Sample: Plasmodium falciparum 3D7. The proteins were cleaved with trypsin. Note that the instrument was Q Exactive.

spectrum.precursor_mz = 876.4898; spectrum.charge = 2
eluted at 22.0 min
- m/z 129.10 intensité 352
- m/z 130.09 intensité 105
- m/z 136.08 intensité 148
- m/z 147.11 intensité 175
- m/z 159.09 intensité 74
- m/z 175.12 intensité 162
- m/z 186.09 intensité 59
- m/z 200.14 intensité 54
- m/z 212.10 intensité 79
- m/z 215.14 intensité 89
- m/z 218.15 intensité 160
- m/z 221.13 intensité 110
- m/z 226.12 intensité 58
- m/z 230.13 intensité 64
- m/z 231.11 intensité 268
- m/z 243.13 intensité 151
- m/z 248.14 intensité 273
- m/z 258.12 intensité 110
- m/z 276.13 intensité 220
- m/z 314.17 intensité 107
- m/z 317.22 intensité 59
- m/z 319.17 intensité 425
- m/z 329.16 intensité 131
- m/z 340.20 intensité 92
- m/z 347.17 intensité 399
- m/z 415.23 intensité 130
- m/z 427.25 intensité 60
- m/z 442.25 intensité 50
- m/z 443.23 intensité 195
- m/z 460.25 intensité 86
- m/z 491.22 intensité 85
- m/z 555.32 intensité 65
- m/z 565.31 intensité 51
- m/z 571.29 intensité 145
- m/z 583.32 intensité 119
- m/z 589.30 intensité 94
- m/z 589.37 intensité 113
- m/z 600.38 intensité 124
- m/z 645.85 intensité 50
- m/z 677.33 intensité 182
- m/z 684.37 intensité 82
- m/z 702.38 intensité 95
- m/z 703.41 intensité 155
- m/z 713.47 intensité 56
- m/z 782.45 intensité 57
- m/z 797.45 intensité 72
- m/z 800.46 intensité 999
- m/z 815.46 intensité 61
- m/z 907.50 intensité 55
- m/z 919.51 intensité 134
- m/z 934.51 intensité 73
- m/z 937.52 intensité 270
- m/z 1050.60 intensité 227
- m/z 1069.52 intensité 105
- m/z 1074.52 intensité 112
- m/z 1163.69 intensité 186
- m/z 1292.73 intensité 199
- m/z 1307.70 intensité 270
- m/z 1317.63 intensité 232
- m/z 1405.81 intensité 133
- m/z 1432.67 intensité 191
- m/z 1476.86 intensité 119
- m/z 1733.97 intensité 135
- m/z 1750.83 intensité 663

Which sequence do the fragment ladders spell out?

For the precursor at m/z 876.4898 in charge state 2+, the neutral mass is 1750.965 Da.

The y ions, taken from the C-terminus, build up from water plus a proton (19.018):
y1 147.11: +128.09 = K
y2 218.15: +71.04 = A
y3 317.22: +99.07 = V
y? 589.37: +272.15 = a stretch that the mass alone does not identify
y? 703.41: +114.04 = N
y? 800.46: +97.05 = P
y? 937.52: +137.06 = H
y? 1050.60: +113.08 = L/I
y? 1163.69: +113.09 = L/I
y? 1292.73: +129.04 = E
y? 1405.81: +113.08 = L/I
y? 1476.86: +71.05 = A
Subtracting the last y ion from MH+: 275.11 = a gap (could be F + Q, or K + M(+15.99), or M(+15.99) + Q, in either order)

Beginning at a proton (1.007), read the b ions from the N-terminus:
b2 276.13: +275.12 = a gap (could be F + Q, or K + M(+15.99), in either order)
b3 347.17: +71.04 = A
b4 460.25: +113.08 = L/I
b5 589.30: +129.05 = E
b6 702.38: +113.08 = L/I
b7 815.46: +113.08 = L/I

Together the steps give {275.12}ALELLHPN{272.15}VAK, with each open stretch written as its mass. Read L as L or I.

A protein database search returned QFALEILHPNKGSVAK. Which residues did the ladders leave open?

Gap 275.12 -> QF (275.127)
Gap 272.15 -> KGS (272.148)
Whole peptide: calculated 1750.973 Da, measured 1750.965.

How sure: 0.99
Peak labels: 800.46 is y8 | 319.17 is a3 | 347.17 is b3 | 129.10 is y1-H2O | 248.14 is a2 | 937.52 is y9 | 1050.60 is y10 | 276.13 is b2 | 1292.73 is y12 | 443.23 is b4-NH3 | 1163.69 is y11 | 147.11 is y1 | 218.15 is y2 | 703.41 is y7 | 243.13 is internal LE | 571.29 is b5-H2O | 919.51 is y9-H2O | 1405.81 is y13 | 329.16 is b3-H2O | 1476.86 is y14 | 583.32 is internal PNKGSV | 589.37 is y6 | 258.12 is b2-H2O | 314.17 is internal ALE | 130.09 is y1-NH3 | 702.38 is b6 | 589.30 is b5 | 340.20 is internal PNK | 215.14 is internal LE-CO | 460.25 is b4 | 684.37 is b6-H2O | 212.10 is internal PN | 934.51 is b8-H2O | 797.45 is b7-H2O | 815.46 is b7 | 427.25 is internal ALEI | 317.22 is y3 | 782.45 is y8-H2O | 200.14 is y2-H2O | 442.25 is b4-H2O